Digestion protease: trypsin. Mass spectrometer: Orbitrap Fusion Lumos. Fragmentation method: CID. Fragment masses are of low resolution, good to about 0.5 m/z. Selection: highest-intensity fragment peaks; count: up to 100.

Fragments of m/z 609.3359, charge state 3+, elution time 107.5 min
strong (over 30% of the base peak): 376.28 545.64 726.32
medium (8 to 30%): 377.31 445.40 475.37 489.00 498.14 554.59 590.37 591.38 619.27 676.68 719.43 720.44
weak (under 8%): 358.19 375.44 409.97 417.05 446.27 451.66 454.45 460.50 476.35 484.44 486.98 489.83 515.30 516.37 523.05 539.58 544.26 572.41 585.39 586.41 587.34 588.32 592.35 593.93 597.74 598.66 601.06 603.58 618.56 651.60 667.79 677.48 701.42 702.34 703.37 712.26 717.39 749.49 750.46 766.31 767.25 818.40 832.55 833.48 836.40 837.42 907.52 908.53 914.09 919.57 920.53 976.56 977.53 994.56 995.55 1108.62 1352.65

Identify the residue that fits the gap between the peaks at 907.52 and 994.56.
The gap is 87.04, which matches serine (S), residue mass 87.03.

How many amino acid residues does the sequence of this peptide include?
Peptide length = 13 residues.

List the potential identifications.
(tmt)-DVAAYSASLEDVK(tmt)
Match confidence: firm
Next best: none

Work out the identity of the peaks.
376.28 -> y(1); 377.31 -> y(1) isotope; 409.97 -> b(6)-18(2+); 445.40 -> b(7)-18(2+); 454.45 -> b(7)(2+); 460.50 -> y(6)(2+); 475.37 -> y(2); 476.35 -> y(2) isotope; 489.00 -> b(8)-18(2+); 498.14 -> b(8)(2+); 545.64 -> b(9)-18(2+); 554.59 -> b(9)(2+); 572.41 -> y(3)-18; 586.41 -> b(4); 587.34 -> b(4) isotope; 590.37 -> y(3); 591.38 -> y(3) isotope; 619.27 -> b(10)(2+); 676.68 -> b(11)(2+); 701.42 -> y(4)-18; 702.34 -> y(4)-17; 703.37 -> y(4)-17 isotope; 719.43 -> y(4); 720.44 -> y(4) isotope; 726.32 -> b(12)(2+); 749.49 -> b(5); 907.52 -> b(7); 919.57 -> y(6); 976.56 -> b(8)-18; 994.56 -> b(8)

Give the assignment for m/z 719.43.
That's y(4) at m/z 719.43, in other words the last 4 residues (EDVK), charge 1+.

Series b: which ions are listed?
b4, b5, b7, b8, b9, b10, b11 and b12.

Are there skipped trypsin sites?
No site was missed.